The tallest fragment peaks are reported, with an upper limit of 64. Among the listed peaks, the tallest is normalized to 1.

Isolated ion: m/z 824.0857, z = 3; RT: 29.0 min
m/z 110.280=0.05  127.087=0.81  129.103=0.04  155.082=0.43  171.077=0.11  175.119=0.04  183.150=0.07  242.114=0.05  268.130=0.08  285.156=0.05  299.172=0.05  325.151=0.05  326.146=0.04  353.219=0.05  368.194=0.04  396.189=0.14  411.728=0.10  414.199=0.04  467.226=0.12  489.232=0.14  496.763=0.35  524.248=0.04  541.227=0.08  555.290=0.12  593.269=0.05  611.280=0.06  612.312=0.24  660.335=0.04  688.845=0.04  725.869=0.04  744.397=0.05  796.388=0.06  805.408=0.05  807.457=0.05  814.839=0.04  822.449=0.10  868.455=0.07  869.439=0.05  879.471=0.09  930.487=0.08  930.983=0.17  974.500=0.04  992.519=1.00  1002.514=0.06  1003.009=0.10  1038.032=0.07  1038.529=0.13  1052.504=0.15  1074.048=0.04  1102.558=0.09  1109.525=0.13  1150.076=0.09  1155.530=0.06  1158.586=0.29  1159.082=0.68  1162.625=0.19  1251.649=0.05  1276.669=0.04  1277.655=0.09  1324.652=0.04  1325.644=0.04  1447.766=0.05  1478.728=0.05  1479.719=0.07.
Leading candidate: GPP(ox)GAAGSP(ox)GKDGLNGLP(ox)GPIGP(ox)P(ox)GPR - long shot / GPP(ox)GAAGSP(ox)GKDGLNGLP(ox)GPIGPP(ox)GP(ox)R - long shot
Same sequence; the site is what is uncertain.
Neutral mass: 2469.235 Da
Explained peaks, assuming the first:
a2: 127.087
b2: 155.082
int P(ox)G: 171.077
y1: 175.119
int P(ox)GA: 242.114
b3: 268.130
int GLN: 285.156
int P(ox)GK: 299.172
b4: 325.151
a5: 368.194
b5: 396.189
y8++: 411.728
int P(ox)GKD: 414.199
b6: 467.226
y10++: 496.763
b7: 524.248
y5: 555.290
b8-H2O: 593.269
b8: 611.280
y6: 612.312
b18++: 796.388
y8: 822.449
y9: 879.471
y19++: 930.487
y19++ M+1: 930.983
y10: 992.519
y21++: 1002.514
y21++ M+1: 1003.009
y22++: 1038.032
y22++ M+1: 1038.529
y25-NH3++: 1150.076
y25++: 1158.586
y25++ M+1: 1159.082
y12: 1162.625
y13: 1276.669
b17: 1478.728
b17 M+1: 1479.719

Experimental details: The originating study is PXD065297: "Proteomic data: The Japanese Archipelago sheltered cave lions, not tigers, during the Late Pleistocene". Sample conditions: organism: Panthera tigris; material: bone; setting: modern museum specimen; extract: ammonium bicarbonate extraction, trypsin digestion. The proteins were cleaved with trypsin. Note that the data were acquired on Orbitrap Exploris 480 with HCD fragmentation.